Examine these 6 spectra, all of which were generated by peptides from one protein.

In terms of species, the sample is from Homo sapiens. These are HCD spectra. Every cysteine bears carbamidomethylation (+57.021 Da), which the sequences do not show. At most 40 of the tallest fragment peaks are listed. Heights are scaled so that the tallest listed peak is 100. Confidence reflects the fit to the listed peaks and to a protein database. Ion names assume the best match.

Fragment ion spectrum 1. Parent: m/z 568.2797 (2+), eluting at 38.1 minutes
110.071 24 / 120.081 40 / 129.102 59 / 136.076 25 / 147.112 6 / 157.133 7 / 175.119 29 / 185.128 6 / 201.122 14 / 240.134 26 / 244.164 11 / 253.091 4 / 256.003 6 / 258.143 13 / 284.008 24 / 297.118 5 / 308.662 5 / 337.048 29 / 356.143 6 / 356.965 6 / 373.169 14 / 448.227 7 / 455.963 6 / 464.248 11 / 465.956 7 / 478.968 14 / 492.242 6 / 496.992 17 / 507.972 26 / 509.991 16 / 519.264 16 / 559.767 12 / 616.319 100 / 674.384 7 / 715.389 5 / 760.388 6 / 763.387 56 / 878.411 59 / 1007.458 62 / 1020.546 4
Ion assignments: 175.12 = y1 +R, 448.23 = y3 +SW, 519.26 = y4 +A, 616.32 = y5 +P, 308.66 = y5++, 763.39 = y6 +F, 878.41 = y7 +D, 1007.46 = y8 +E, 258.14 = b2 +KE, 373.17 = b3 +D, 240.13 = b2-H2O, 356.14 = b3-NH3, 559.77 = precursor-NH3++, 120.08 = imm(F)
Possible sequences: {"KEDFPASWR": 0.99}

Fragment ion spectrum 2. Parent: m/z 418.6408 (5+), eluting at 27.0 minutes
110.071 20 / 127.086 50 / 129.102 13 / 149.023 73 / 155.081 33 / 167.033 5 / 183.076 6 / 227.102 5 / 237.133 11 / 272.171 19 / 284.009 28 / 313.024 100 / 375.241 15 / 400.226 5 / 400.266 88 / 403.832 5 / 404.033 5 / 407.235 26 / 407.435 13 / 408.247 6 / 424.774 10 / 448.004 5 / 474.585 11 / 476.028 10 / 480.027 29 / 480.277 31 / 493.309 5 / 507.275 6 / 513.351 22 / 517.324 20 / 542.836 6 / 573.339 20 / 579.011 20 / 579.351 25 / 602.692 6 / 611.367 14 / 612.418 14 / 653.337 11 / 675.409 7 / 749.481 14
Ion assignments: 400.27 = y3 +PRK, 513.35 = y4 +L, 612.42 = y5 +V, 749.48 = y6 +H, 375.24 = y6++, 424.77 = y7++ +V, 493.31 = y8++ +H, 542.84 = y9++ +V, 611.37 = y10++ +H, 675.41 = y11++ +K, 517.32 = y13+++ +TV, 579.01 = y15+++ +GQ, 602.69 = y16+++ +A, 407.24 = y18^5 +PE, 155.08 = b2 +GP, 129.10 = y1-H2O, 127.09 = a2, 227.10 = internal-PE, 237.13 = internal-HV, 110.07 = imm(H), 407.44 = y18^5 iso1, 579.35 = y15+++ iso1
Possible sequences: {"GPEAGQTVKHVHVHVLPRK": 0.99}

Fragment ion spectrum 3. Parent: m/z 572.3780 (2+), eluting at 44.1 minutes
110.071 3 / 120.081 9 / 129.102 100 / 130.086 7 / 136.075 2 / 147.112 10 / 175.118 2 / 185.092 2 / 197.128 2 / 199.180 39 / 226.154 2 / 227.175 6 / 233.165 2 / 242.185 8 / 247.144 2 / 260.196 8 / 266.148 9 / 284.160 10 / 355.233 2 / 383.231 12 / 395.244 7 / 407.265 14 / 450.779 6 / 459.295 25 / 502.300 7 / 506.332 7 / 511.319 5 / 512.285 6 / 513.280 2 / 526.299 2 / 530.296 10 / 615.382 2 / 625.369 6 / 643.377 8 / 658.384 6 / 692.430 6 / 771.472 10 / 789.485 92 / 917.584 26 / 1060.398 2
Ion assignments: 147.11 = y1 +K, 260.20 = y2 +L, 407.27 = y3 +F, 506.33 = y4 +V, 692.43 = y6 +SV, 789.49 = y7 +P, 395.24 = y7++, 917.58 = y8 +K, 459.30 = y8++, 227.18 = b2 +LI, 129.10 = y1-H2O, 130.09 = y1-NH3, 242.19 = y2-H2O, 771.47 = y7-H2O, 450.78 = y8-NH3++, 199.18 = a2, 185.09 = internal-PS, 226.15 = internal-KP, 247.14 = internal-VF, 266.15 = internal-PSV-H2O, 284.16 = internal-PSV, 530.30 = internal-PSVVF, 643.38 = internal-PSVVFL, 120.08 = imm(F)
Possible sequences: {"LIKPSVVFLK": 0.99}

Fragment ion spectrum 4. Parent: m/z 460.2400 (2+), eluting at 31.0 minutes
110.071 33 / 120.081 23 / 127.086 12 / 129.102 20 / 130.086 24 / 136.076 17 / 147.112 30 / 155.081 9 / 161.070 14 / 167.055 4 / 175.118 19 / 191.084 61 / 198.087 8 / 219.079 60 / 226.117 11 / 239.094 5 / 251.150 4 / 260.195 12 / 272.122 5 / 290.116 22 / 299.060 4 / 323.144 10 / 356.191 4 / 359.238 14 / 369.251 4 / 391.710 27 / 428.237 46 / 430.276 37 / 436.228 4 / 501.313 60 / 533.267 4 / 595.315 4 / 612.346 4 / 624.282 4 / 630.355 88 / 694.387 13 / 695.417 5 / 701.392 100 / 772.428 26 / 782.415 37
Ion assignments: 175.12 = y1 +R, 359.24 = y3 +AL, 430.28 = y4 +A, 501.31 = y5 +A, 630.36 = y6 +E, 701.39 = y7 +A, 772.43 = y8 +A, 219.08 = b2 +M[+15.9949]A, 290.12 = b3 +A, 612.35 = y6-H2O, 155.08 = b2-CH4SO, 226.12 = b3-CH4SO, 191.08 = a2, 428.24 = precursor-CH4SO++, 272.12 = internal-AAE
Possible sequences: {"M[+15.9949]AAEAAALR": 0.90}

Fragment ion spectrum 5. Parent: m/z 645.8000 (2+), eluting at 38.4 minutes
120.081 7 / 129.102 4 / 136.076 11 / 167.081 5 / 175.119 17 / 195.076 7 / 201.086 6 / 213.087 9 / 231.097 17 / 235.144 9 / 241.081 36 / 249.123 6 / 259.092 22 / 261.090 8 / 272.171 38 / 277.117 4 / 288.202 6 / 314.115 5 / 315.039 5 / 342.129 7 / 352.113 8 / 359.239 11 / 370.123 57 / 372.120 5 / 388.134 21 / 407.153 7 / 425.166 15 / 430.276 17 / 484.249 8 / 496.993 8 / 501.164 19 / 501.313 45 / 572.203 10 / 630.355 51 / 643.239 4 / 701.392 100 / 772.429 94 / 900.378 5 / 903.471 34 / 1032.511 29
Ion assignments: 175.12 = y1 +R, 288.20 = y2 +L, 359.24 = y3 +A, 430.28 = y4 +A, 501.31 = y5 +A, 630.36 = y6 +E, 701.39 = y7 +A, 772.43 = y8 +A, 903.47 = y9 +M, 1032.51 = y10 +E, 259.09 = b2 +EE, 388.13 = b3 +E, 241.08 = b2-H2O, 370.12 = b3-H2O, 501.16 = b4-H2O, 572.20 = b5-H2O, 643.24 = b6-H2O, 231.10 = a2, 201.09 = internal-AE, 261.09 = internal-EM
Possible sequences: {"EEEMAAEAAALR": 0.99}

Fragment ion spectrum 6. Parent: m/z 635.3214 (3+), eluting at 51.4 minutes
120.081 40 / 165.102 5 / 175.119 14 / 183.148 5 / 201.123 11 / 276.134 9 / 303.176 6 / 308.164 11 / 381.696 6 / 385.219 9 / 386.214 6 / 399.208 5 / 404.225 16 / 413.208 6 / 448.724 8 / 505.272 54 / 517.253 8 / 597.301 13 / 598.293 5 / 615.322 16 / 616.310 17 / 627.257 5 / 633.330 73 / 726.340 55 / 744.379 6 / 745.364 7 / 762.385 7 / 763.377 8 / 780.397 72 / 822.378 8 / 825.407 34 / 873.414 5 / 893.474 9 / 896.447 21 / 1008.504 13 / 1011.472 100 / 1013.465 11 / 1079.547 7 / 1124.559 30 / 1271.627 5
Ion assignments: 175.12 = y1 +R, 303.18 = y2 +Q, 404.23 = y3 +T, 505.27 = y4 +T, 633.33 = y5 +Q, 780.40 = y6 +F, 893.47 = y7 +L, 1008.50 = y8 +D, 1079.55 = y9 +A, 385.22 = b3 +DLR, 597.30 = b5 +PD, 726.34 = b6 +E, 825.41 = b7 +V, 413.21 = b7++, 896.45 = b8 +A, 448.72 = b8++, 1011.47 = b9 +D, 1124.56 = b10 +L, 1271.63 = b11 +F, 386.21 = y3-H2O, 615.32 = y5-H2O, 616.31 = y5-NH3, 308.16 = y5-H2O++, 762.39 = y6-H2O, 763.38 = y6-NH3, 381.70 = y6-H2O++, 201.12 = a2, 276.13 = internal-FQ, 627.26 = internal-PDEVAD, 120.08 = imm(F)
Possible sequences: {"DLRPDEVADLFQTTQR": 0.99}

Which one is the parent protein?
Bis(5'-adenosyl)-triphosphatase (FHIT, P49789).

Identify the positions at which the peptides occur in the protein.
LIKPSVVFLK (9-18), DLRPDEVADLFQTTQR (49-64), GPEAGQTVKHVHVHVLPRK (85-103), KEDFPASWR (122-130), EEEMAAEAAALR (132-143), MAAEAAALR (135-143).

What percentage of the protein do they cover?
66 of the 147 residues, or 45%.